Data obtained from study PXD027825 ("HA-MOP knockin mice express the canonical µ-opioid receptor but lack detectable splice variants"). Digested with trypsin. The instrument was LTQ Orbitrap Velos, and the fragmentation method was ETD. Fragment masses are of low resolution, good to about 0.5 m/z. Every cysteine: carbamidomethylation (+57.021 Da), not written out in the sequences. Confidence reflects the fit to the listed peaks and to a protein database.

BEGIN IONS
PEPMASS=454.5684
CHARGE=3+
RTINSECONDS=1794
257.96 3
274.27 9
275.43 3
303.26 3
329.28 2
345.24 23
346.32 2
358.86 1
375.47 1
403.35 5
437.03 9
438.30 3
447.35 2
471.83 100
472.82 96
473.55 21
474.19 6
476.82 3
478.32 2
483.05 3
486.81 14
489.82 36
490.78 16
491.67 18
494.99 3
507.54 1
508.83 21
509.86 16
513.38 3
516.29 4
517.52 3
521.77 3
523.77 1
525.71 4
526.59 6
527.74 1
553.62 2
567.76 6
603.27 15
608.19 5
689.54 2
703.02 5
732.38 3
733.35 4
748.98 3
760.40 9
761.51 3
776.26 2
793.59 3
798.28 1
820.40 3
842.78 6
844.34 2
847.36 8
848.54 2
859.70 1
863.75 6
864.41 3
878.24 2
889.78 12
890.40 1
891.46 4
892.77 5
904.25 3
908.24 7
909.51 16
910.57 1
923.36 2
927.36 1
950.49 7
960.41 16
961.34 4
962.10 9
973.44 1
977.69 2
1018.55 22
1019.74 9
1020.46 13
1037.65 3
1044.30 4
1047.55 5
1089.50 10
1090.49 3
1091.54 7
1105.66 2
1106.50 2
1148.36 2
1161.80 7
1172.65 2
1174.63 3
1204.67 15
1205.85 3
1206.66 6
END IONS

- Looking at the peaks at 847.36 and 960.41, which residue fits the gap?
  The spacing comes out at 113.05. That corresponds to leucine or isoleucine (L/I), residue mass 113.08.

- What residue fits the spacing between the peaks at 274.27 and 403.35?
  The separation is 129.08, consistent with glutamate (E) at residue mass 129.04.

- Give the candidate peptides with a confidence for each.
  KKELDEEESVR (prob. 99%)

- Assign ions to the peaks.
  z3 at 345.24 | c8 at 1018.55 | z8 at 960.41 | z5 at 603.27 | c10 at 1204.67 | z9 at 1089.50 | c2 at 274.27 | c6 at 760.40 | z7 at 847.36 | c3 at 403.35 | c4 at 516.29 | z6 at 732.38

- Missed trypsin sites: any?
  The enzyme failed to cut after K1 and K2, giving a count of 2.

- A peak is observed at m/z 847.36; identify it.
  m/z 847.36 is assigned as z7, that is, the last 7 residues (DEEESVR), charge 1+.

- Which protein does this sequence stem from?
  KIF-binding protein (Kifbp, Q6ZPU9), residues 345 to 355.